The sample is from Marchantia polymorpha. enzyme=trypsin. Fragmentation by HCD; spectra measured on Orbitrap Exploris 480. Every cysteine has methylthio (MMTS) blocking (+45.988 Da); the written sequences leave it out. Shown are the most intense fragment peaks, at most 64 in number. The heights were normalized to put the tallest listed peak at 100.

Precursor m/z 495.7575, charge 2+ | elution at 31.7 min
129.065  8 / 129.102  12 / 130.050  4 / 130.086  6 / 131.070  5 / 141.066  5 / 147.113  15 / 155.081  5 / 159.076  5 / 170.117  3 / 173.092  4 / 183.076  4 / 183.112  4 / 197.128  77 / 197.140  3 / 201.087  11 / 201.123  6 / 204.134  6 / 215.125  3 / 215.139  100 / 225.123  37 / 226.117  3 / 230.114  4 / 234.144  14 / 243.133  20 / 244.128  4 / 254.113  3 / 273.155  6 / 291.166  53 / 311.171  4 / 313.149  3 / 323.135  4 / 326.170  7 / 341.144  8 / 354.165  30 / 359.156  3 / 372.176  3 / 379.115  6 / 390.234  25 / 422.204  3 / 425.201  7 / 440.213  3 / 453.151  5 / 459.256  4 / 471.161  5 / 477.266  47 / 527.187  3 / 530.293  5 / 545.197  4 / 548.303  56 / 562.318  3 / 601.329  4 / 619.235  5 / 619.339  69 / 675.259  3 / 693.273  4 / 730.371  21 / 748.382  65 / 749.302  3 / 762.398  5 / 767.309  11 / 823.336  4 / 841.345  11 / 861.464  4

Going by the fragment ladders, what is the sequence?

For the precursor at m/z 495.7575 in charge state 2+, the neutral mass is 989.500 Da.

Take water plus a proton (19.018) as the start and read the y series from the C-terminus:
y1 147.113: +128.095 = K
y2 234.144: +87.031 = S
y3 291.166: +57.022 = G
y4 390.234: +99.068 = V
y5 477.266: +87.032 = S
y6 548.303: +71.037 = A
y7 619.339: +71.036 = A
y8 748.382: +129.043 = E
y9 861.464: +113.082 = L/I
From the final y ion to the whole peptide (MH+): 129.04 = E

Starting from a proton (1.007), the b series reads from the N-terminus:
b2 243.133: +242.126 = tentatively E + L/I, or K + N, order unknown
b3 372.176: +129.043 = E

Peptide: ELEAASVGSK | calculated mass: 989.503 Da. The masses do not tell L from I, so that choice is not read from the ladders.

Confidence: near certain
What each peak is: a2 at 215.14 | y7 at 619.34 | y8 at 748.38 | y6 at 548.30 | y3 at 291.17 | y5 at 477.27 | b2-18 at 225.12 | b3-18 at 354.17 | y4 at 390.23 | y8-18 at 730.37 | b2 at 243.13 | y1 at 147.11 | y2 at 234.14 | y1-18 at 129.10 | int EA at 201.09 | b4-18 at 425.20 | y1-17 at 130.09 | y3-18 at 273.16 | int AS at 159.08 | int AS-18 at 141.07 | y6-18 at 530.29 | int EA-28 at 173.09 | int EA-18 at 183.08 | int AAS at 230.11 | y9 at 861.46 | y7-18 at 601.33 | y5-18 at 459.26 | int SVG at 244.13 | b3 at 372.18 | int EAAS at 359.16 | int SVG-18 at 226.12